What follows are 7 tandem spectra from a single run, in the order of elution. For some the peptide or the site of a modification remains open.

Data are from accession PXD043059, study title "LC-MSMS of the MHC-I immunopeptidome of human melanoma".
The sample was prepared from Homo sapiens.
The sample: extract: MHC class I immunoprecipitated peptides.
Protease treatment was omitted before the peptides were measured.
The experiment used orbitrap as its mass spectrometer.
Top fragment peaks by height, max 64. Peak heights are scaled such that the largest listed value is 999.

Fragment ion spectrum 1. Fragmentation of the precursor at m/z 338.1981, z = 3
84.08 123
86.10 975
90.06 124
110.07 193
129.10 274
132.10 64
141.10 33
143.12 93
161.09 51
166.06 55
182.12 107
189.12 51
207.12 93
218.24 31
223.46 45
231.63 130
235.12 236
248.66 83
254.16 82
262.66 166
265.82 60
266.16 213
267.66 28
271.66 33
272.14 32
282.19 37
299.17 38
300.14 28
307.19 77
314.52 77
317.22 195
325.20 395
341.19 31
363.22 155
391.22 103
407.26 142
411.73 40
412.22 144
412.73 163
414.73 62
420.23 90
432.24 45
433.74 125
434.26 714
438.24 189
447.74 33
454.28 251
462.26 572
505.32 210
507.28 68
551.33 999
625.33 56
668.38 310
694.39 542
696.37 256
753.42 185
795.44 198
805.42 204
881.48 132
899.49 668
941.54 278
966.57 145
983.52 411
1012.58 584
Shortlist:
1. APRHPHKGI	0.99
Fragment ions:
ion	m/z
imm K-NH3	84.08
imm L/I	86.10
imm H	110.07
y1	132.10
a2	141.10
y2	189.12
b4++	231.63
y5-NH3++	267.66
b3-H2O	307.19
y8+++	314.52
y3	317.22
b3	325.20
internal PRH	391.22
b7++	412.73
internal PHKG	420.23
b8-H2O++	432.24
a4	434.26
y4	454.28
b4	462.26
y5	551.33
internal PRHPH	625.33
b6	696.37
internal PRHPHK	753.42
b8	881.48
y8	941.54
precursor	1012.58

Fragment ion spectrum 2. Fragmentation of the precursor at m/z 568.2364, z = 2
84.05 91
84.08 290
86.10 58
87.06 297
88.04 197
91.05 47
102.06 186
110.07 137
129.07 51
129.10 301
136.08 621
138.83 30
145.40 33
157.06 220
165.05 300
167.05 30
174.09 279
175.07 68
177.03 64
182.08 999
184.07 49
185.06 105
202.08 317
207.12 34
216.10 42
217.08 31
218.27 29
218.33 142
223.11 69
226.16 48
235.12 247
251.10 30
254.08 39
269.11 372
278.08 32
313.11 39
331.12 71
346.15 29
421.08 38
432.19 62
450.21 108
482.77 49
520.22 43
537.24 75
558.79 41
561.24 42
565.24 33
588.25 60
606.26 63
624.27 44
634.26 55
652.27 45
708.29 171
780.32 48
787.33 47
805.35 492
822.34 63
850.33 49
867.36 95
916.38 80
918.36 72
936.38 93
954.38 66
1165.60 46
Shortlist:
1. NSEPHSQSSY	0.99
Fragment ions:
ion	m/z
imm E-H2O	84.05
a1	87.06
imm E	102.06
imm H	110.07
imm Y	136.08
internal SS-H2O	157.06
a2	174.09
internal SS	175.07
y1	182.08
b2-H2O	184.07
b2-NH3	185.06
b2	202.08
internal PH-CO	207.12
internal SQ	216.10
internal SE	217.08
internal PH	235.12
y2-H2O	251.10
y2	269.11
b3-H2O	313.11
b3	331.12
internal PHSQ	450.21
a5	537.24
b5	565.24
a6	624.27
b6-H2O	634.26
b6	652.27
y6	708.29
b7	780.32
y7	805.35
b8-NH3	850.33
b8	867.36
y8-H2O	916.38
b9-H2O	936.38
b9	954.38

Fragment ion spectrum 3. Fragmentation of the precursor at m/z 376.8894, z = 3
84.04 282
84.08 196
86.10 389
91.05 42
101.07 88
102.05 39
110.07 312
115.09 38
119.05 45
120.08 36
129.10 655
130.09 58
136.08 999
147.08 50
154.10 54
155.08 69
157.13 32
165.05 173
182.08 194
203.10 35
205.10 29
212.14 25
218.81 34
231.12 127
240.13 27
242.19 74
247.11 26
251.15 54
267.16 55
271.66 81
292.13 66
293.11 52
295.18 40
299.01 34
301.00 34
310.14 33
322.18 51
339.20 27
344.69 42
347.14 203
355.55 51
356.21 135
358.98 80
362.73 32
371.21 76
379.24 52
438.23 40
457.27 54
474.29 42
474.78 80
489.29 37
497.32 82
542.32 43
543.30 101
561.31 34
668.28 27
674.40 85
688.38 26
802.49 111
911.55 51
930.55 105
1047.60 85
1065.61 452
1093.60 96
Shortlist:
1. QALKHLKQY	0.55
2. QAIKHLKQY	0.40
I/L variants: identical fragment masses.
Fragment ions for the leading candidate:
ion	m/z
imm Q-NH3	84.04
imm K-NH3	84.08
imm L/I	86.10
a1	101.07
imm H	110.07
imm Y	136.08
y1	182.08
b4-H2O++	212.14
y2-H2O	292.13
y2-NH3	293.11
b3-H2O	295.18
y2	310.14
y5++	344.69
precursor-NH3+++	371.21
internal LKH	379.24
y3	438.23
b8++	474.29
b5-NH3	561.31
b6-NH3	674.40
y5	688.38
b7-NH3	802.49
b8-NH3	930.55

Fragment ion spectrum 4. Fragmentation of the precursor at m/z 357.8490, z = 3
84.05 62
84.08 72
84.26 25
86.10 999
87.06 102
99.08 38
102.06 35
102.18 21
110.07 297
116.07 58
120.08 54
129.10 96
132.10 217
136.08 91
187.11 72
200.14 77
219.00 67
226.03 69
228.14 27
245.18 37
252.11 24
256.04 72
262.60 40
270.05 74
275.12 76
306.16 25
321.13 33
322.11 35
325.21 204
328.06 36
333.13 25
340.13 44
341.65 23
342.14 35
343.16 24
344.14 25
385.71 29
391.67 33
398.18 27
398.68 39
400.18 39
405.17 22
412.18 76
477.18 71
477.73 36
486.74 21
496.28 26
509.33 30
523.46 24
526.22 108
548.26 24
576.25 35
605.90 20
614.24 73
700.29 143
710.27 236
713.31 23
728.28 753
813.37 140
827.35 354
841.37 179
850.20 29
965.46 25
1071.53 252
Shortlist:
1. VSDHHHNLL	0.99
Fragment ions:
ion	m/z
imm L/I	86.10
imm N	87.06
imm H	110.07
y1	132.10
b2	187.11
y2	245.18
internal SDH-H2O	322.11
internal SDH	340.13
y6++	385.71
b7-H2O++	405.17
internal HHH	412.18
internal SDHH	477.18
y8-H2O++	477.73
y8++	486.74
y4	496.28
internal HHHN	526.22
a5	548.26
b5	576.25
b6	713.31
b7	827.35
precursor	1071.53

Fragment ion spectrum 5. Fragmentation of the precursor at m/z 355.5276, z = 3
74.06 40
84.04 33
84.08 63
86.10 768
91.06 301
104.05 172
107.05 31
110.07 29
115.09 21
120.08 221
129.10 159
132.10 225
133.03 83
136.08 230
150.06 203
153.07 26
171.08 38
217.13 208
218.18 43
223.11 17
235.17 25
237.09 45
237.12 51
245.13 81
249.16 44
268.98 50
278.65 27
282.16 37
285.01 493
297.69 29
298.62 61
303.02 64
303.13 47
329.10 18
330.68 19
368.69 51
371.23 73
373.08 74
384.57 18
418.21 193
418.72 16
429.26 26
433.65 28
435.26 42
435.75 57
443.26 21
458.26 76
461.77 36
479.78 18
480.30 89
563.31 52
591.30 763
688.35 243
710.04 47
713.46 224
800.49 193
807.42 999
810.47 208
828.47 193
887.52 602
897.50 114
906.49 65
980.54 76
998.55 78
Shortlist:
1. RLRAPFSSM	0.99
Fragment ions:
ion	m/z
imm L/I	86.10
imm M	104.05
imm F	120.08
y1	150.06
y2	237.09
b4++	249.16
b5++	297.69
b6++	371.23
b8++	458.26
b4-NH3	480.30
a7	800.49
b7-H2O	810.47
b7	828.47
b8-H2O	897.50

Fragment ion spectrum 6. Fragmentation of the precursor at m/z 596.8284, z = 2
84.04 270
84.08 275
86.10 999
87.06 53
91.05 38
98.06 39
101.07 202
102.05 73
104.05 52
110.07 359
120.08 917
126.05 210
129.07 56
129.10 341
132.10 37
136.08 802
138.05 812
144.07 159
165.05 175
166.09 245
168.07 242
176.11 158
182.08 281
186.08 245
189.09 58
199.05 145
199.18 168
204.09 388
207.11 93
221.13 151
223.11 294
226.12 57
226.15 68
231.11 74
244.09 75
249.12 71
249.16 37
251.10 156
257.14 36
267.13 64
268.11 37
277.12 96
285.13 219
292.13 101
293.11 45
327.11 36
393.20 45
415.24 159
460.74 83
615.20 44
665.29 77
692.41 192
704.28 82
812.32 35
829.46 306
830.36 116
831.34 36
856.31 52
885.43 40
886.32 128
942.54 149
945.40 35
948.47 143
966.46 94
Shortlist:
1. SYIHQRYIL	0.99
Fragment ions:
ion	m/z
imm Q-NH3	84.04
imm L/I	86.10
imm Q	101.07
imm H	110.07
y1	132.10
imm Y	136.08
a2	223.11
b2	251.10
b6++	393.20
y6++	415.24
y5	692.41
y6	829.46
y7	942.54
b7	948.47

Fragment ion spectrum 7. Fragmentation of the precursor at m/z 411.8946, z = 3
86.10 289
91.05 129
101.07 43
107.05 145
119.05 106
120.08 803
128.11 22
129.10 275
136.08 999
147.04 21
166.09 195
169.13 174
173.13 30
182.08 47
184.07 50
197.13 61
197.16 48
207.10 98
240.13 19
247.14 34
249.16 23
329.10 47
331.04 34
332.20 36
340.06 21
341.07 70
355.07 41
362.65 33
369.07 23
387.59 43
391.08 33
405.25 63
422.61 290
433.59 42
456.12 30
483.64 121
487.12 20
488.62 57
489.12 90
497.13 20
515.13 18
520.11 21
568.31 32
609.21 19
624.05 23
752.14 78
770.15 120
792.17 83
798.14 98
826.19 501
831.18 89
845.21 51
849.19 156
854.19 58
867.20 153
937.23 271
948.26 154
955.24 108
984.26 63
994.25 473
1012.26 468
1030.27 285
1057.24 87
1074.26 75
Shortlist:
1. KYLYQKIMF	0.85
Fragment ions:
ion	m/z
imm L/I	86.10
imm Q	101.07
imm F	120.08
imm Y	136.08
y1	166.09
b3	405.25
b4	568.31